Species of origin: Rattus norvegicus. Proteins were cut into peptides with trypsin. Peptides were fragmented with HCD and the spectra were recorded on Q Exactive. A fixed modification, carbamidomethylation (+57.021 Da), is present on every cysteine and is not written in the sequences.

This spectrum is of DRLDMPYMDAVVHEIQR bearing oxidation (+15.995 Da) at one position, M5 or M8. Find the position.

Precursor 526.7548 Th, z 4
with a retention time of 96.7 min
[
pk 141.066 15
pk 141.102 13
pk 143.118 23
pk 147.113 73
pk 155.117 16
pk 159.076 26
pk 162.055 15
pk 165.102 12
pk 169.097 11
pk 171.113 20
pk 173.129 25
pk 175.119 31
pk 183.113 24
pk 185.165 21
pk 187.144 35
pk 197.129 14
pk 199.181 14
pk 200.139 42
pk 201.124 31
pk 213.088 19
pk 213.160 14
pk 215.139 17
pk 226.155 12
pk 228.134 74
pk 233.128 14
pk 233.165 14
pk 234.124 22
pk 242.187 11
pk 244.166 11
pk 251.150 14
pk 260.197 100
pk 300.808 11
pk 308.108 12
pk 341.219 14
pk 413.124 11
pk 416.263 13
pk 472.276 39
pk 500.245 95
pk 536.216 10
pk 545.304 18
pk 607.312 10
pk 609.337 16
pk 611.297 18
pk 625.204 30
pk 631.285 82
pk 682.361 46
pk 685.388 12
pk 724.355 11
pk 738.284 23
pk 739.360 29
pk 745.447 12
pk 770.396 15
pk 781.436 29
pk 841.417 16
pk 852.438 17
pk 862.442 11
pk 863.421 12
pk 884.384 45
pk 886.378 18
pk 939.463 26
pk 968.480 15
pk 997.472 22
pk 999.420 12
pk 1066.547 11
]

It is on M8, making the peptide DRLDMPYM[+15.9949]DAVVHEIQR. The site that agrees with y10++ at 607.312 and b5+ at 631.285 is M8 and not M5.

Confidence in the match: high
Labelled peaks: {"500.245": "b4+", "631.285": "b5+", "682.361": "y5+", "175.119": "y1+", "781.436": "y6+", "545.304": "y4+", "416.263": "y3+", "1066.547": "y9+", "607.312": "y10++"}